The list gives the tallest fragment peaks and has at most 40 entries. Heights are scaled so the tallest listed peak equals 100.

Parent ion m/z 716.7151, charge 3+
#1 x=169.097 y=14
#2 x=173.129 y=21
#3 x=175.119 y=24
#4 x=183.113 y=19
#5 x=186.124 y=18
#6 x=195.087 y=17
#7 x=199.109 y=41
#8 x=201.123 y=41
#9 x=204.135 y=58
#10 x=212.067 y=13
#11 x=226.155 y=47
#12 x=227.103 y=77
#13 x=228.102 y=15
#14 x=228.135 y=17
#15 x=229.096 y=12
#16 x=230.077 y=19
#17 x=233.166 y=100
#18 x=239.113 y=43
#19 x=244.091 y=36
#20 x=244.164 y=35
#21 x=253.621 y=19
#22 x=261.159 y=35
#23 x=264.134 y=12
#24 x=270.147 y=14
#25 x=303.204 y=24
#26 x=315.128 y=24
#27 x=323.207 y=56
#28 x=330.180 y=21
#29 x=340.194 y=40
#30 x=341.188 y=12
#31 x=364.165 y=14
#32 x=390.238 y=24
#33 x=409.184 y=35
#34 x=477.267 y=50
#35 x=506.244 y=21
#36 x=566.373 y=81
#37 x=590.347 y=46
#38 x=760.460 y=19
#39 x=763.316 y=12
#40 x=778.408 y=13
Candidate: FLSASINEALNNNGILSSVGK [0.90]
Modified residues: none | Matched intensity: 32% | Bond coverage: 7 of 20 | Observed mass: 2147.123 Da | Residues whose order the peaks leave open: F1-L2, S3-N13, G14-I15, G20-K21
Interpreted peaks:
m/z 186.124: y2-H2O
m/z 204.135: y2
m/z 233.166: a2
m/z 261.159: b2
m/z 303.204: y3
m/z 330.180: b3-H2O
m/z 390.238: y4
m/z 477.267: y5
m/z 590.347: y6
m/z 760.460: y8

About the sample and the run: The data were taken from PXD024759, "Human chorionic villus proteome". Biological source: Homo sapiens. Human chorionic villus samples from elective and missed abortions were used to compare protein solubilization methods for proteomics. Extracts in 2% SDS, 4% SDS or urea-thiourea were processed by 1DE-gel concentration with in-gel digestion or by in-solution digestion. Experimental condition: material: chorionic villus. Digestion was done with trypsin. Mass spectrometer: Q Exactive.